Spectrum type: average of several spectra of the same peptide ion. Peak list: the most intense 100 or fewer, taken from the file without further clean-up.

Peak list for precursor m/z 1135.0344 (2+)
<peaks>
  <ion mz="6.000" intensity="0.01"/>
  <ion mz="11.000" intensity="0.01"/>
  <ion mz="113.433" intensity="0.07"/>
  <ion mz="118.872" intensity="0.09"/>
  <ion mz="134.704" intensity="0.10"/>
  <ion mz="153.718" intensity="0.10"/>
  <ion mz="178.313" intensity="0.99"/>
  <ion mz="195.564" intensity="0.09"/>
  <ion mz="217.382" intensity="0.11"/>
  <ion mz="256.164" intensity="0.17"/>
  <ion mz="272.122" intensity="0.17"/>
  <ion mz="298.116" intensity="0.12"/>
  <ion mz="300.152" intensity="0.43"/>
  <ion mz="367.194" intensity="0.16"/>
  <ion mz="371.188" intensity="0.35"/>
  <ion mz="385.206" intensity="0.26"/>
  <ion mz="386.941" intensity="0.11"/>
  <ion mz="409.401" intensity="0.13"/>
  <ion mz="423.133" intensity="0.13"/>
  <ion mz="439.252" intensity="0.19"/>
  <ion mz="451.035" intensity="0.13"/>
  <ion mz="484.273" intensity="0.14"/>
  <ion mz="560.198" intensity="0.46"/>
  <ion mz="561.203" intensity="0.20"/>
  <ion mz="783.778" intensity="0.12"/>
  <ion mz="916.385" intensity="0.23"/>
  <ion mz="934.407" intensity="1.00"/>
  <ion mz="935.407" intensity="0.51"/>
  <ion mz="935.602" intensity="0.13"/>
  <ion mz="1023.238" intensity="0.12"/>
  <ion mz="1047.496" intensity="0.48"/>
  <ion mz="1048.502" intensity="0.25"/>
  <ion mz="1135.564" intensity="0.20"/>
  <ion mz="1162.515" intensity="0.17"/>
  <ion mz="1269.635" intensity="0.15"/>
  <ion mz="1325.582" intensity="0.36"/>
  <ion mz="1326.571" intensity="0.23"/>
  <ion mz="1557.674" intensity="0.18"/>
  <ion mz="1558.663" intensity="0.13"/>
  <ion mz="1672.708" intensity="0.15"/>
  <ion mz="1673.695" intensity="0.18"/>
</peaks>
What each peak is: y8 = 934.407, y9 = 1047.496, y10 = 1162.515, y11 = 1325.582, y13 = 1557.674, y14 = 1672.708, b3 = 300.152, b4 = 371.188, b5 = 484.273, y8-H2O = 916.385, internal AAL = 256.164, internal EAA = 272.122, internal EAAL = 385.206, internal PSMED = 560.198, internal PSMED iso1 = 561.203, y8 iso1 = 935.407, y9 iso1 = 1048.502, y11 iso1 = 1326.571, y13 iso1 = 1558.663, y14 iso1 = 1673.695
Possible peptides: {"VEAALLDTMYDLPSMEDVEK": "90%"}
Modified residues: none; Elemental formula: C98H157N21O36S2; Calculated mass: 2268.0542 Da; Matched intensity: 65%; From protein: ATP-dependent Clp protease ATP-binding subunit ClpX (clpX, P0A6H1)

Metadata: Sample source (organism): Escherichia coli. The method of fragmentation was HCD.